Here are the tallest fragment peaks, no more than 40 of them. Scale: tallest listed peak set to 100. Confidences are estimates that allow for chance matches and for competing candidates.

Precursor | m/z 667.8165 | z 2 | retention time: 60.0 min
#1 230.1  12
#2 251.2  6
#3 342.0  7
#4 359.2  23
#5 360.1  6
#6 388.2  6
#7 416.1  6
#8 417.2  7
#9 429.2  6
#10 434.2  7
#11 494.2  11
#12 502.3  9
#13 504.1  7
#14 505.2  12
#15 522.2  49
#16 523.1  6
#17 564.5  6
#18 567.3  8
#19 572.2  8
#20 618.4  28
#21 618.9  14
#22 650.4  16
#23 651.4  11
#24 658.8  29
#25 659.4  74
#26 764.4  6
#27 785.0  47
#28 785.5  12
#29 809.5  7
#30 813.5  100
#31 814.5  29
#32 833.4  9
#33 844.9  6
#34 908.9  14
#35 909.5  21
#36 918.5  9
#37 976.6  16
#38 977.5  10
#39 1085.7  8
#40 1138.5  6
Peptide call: DNEYPTLNGGVR - near certain
Modifications: none
Elemental formula: C56H87N17O21
Error: -5.8 ppm
Protein: Glycosyl hydrolase family 32 N-terminal domain-containing protein (AB1Y20_003231, A0AB34JBF9)
Stretches of unproven order: D1-N2, P5-L7, G9-R12
Assignments: {"y8": 813.5, "b4": 522.2, "precursor-H2O²⁺": 658.8, "y8 iso1": 814.5, "b3": 359.2, "y9": 976.6, "b2": 230.1, "b4-NH3": 505.2, "a4": 494.2, "y9 iso1": 977.5, "y5": 502.3, "b7": 833.4, "b4-H2O": 504.1, "b3-NH3": 342.0, "y4": 388.2, "b4 iso1": 523.1, "b3 iso1": 360.1}

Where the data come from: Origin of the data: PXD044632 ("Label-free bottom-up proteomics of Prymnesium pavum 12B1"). The biological source of the sample is Prymnesium parvum. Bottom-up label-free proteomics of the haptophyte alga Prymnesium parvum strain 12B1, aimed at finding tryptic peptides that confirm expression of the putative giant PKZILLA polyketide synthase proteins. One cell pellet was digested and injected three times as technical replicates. The protein sample was treated with trypsin for digestion. Fragmentation by CID; spectra measured on Orbitrap Fusion. MS2 resolution: low (0.5 m/z tolerance).